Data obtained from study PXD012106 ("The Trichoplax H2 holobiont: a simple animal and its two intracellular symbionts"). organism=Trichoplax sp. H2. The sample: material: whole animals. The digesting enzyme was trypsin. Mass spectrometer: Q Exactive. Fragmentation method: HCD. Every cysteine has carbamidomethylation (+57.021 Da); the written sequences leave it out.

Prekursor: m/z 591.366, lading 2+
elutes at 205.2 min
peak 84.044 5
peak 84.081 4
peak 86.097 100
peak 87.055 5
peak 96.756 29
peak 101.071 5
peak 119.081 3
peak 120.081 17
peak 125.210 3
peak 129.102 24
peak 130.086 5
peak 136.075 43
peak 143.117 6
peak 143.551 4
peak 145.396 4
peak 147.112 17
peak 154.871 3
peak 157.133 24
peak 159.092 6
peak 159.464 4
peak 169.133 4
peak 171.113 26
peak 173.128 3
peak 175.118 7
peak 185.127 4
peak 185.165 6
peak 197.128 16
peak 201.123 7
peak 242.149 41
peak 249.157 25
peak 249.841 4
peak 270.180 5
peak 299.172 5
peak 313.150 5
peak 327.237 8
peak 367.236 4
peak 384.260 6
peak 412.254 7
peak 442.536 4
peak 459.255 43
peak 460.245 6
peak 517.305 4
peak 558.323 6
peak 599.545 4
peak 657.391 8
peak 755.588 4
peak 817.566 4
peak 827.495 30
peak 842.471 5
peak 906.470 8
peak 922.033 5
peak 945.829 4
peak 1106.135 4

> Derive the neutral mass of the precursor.
The expression (m/z − 1.00728) × 2 evaluates to 1180.717 Da.

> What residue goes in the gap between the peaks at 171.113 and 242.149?
Here the gap is 71.036, a match for alanine (A) with its residue mass of 71.037.

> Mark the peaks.
147.112 y1+ | 459.255 y4+ | 558.323 y5+ | 657.391 y6+ | 827.495 y8+ | 171.113 b2+ | 242.149 b3+ | 412.254 b5+ | 129.102 y1-H2O+ | 130.086 y1-NH3+ | 143.117 a2+ | 384.260 a5+ | 157.133 int. AI-CO | 169.133 int. VP-CO | 185.127 int. AI | 197.128 int. VP | 270.180 int. GIV | 299.172 int. GAIG | 313.150 int. PNT | 84.081 immonium K-NH3 | 86.097 immonium L/I | 87.055 immonium N

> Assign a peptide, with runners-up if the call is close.
1. LGAIGIVVPNTK, 99%

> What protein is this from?
Luciferin 4-monooxygenase (TRIADDRAFT_18552, B3RJ98, Trichoplax adhaerens), residues 349 to 360.

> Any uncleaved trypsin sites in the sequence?
Zero missed sites.